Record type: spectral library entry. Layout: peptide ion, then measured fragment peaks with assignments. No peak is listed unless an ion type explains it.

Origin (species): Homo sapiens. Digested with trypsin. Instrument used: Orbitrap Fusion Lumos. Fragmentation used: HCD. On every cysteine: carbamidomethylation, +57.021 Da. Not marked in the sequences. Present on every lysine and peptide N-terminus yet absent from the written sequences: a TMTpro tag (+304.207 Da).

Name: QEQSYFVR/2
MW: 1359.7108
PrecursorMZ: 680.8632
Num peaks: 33
120.081 29 immonium F
136.076 32 immonium Y
158.092 12 y1-NH3
175.119 100 y1
257.161 20 y2-NH3
274.187 10 y2
305.215 8 intact tag
398.171 4 internal SYF
404.229 17 y3-NH3
405.279 11 a1
421.256 11 y3
433.274 31 b1
534.322 5 a2
562.316 27 b2
567.292 5 y4-NH3
584.319 14 y4
662.380 3 a3
671.351 15 y5
672.352 21 parent-NH3(2+)
690.374 21 b3
749.411 5 a4
759.395 30 b4-H2O
777.406 48 b4
781.398 6 y6-H2O
782.383 4 y6-NH3
799.409 59 y6
910.446 3 y7-H2O
912.474 15 a5
922.459 16 b5-H2O
928.451 33 y7
940.469 68 b5
1059.542 15 a6
1087.537 53 b6
Reliability: 0.99

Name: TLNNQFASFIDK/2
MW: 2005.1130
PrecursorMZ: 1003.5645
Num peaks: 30
305.214 56 intact tag
378.268 10 a1
406.262 39 b1
451.320 100 y1
491.354 7 a2
501.336 11 b2-H2O
519.346 34 b2
566.347 50 y2
633.390 29 b3
679.431 27 y3
747.433 35 b4
826.498 16 y4
847.496 16 a5
875.490 40 b5
913.532 35 y5
984.568 30 y6
985.573 32 y6 M+1
994.560 7 parent-H2O(2+)
995.060 17 parent-NH3(2+)
1022.558 34 b6
1023.562 34 b6 M+1
1093.597 33 b7
1131.638 22 y7
1132.640 24 y7 M+1
1152.629 9 a8
1180.627 19 b8
1181.630 21 b8 M+1
1309.687 10 b9-H2O
1440.790 7 b10
1538.787 10 b11-NH3
Reliability: 0.99

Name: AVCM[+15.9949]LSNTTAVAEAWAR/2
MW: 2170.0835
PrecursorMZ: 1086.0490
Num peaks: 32
175.119 28 y1
246.156 9 y2
305.214 23 intact tag
348.256 25 a1
376.251 100 b1
415.208 9 y3-NH3
432.235 8 y3
447.325 16 a2
475.320 68 b2
503.272 41 y4
607.355 10 a3
632.314 11 y5
635.350 31 b3
703.352 20 y6
718.389 11 b4-CH4SO
782.385 8 b4
802.420 10 y7
831.470 13 b5-CH4SO
873.456 12 y8
895.469 8 b5
974.505 14 y9
975.507 17 y9 M+1
1032.543 10 b7-CH4SO
1054.048 38 parent-CH4SO(2+)
1075.551 11 y10
1189.594 13 y11
1276.627 30 y12
1389.710 14 y13
1472.747 14 y14-CH4SO
1473.749 23 y14-CH4SO M+1
1632.779 10 y15-CH4SO
1731.843 7 y16-CH4SO
Reliability: 0.99

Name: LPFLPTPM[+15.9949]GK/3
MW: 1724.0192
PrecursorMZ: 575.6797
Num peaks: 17
120.081 11 immonium F
305.214 16 intact tag
344.719 15 y4-CH4SO(2+)
376.719 43 y4(2+)
390.304 15 a1
418.299 100 b1
451.320 42 y1
508.342 42 y2
591.379 17 y3-CH4SO
634.425 10 a3
655.377 17 y3
662.420 50 b3
688.431 18 y4-CH4SO
735.401 15 y4-NH3
747.510 10 a4
752.429 11 y4
775.504 30 b4
Reliability: 0.99